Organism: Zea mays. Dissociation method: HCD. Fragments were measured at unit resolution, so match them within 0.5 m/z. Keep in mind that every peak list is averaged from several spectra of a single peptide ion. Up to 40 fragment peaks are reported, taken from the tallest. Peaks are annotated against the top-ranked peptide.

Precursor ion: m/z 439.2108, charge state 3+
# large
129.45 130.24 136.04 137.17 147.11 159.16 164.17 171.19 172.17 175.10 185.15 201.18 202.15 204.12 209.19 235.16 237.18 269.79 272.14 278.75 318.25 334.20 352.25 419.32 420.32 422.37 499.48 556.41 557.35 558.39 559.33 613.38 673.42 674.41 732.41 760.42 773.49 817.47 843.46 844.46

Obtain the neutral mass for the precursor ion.
Neutral mass: 1314.611 Da; formula: (m/z − 1.00728) × 3.

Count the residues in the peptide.
12 amino acid residues.

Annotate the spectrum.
{"y1": 147.11, "y2": 204.12, "y3": 318.25, "y4": 419.32, "y6^3": 235.16, "y8": 817.47, "b2": 237.18, "b6": 613.38, "b3-H2O": 334.20, "a2": 209.19, "b5^2 or y5^2": 278.75, "b3 or y6^2": 352.25, "y5 or b5": 556.41, "y7 or b7": 760.42}

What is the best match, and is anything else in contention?
  HVDFGGFHTNGK - confident, 99%

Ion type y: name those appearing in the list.
y1, y2, y3, y4, y6 and y8.

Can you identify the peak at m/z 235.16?
m/z 235.16 corresponds to y6^3, i.e. the last 6 residues (FHTNGK), charge 3+.

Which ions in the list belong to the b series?
b2 and b6.